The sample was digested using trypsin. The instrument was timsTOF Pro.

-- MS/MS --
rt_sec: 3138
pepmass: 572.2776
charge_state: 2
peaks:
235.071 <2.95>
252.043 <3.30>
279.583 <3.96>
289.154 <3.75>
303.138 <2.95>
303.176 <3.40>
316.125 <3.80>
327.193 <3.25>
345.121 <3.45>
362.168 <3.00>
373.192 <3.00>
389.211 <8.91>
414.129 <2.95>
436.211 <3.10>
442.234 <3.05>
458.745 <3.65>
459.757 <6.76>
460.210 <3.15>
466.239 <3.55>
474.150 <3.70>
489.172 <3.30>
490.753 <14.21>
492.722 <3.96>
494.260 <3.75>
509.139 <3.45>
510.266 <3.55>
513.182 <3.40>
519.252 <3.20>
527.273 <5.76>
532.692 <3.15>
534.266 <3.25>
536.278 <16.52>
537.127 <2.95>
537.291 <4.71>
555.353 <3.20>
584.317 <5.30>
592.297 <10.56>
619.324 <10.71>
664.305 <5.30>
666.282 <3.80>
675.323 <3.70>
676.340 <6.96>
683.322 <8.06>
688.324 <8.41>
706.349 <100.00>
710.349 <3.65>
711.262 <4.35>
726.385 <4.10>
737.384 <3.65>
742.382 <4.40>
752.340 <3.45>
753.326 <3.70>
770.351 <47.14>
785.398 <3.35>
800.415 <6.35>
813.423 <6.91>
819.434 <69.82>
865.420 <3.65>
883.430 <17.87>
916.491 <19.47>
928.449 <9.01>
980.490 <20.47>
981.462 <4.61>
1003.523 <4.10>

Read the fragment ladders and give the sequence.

Precursor (2+) at m/z 572.2776: neutral mass 1142.541 Da.

From a start of water plus a proton (19.018), the y ions read from the C-terminal end:
y ion 389.211: +370.193 = unidentified residues
y ion 536.278: +147.067 = F
y ion 683.322: +147.044 = M(+15.99)
y ion 770.351: +87.029 = S
y ion 883.430: +113.079 = L/I
y ion 980.490: +97.060 = P
Difference between MH+ and the last y ion: 163.06 = Y

These singly charged ions give only part of the sequence: YPLSM(ox)F[gap 370.193]. L is written for L/I.

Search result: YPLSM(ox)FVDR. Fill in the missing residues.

The gap of 370.193 is VDR, calculated 370.196.
Total: 1142.543 Da calculated, 1142.541 Da from the precursor.

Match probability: 0.99
Assignments:
- 362.168: internal-FVD
- 389.211: y3
- 458.745: y8-CH4SO++
- 490.753: y8++
- 519.252: y4-NH3
- 536.278: y4
- 619.324: y5-CH4SO
- 666.282: y5-NH3
- 683.322: y5
- 706.349: y6-CH4SO
- 752.340: y6-H2O
- 753.326: y6-NH3
- 770.351: y6
- 819.434: y7-CH4SO
- 865.420: y7-H2O
- 883.430: y7
- 916.491: y8-CH4SO
- 980.490: y8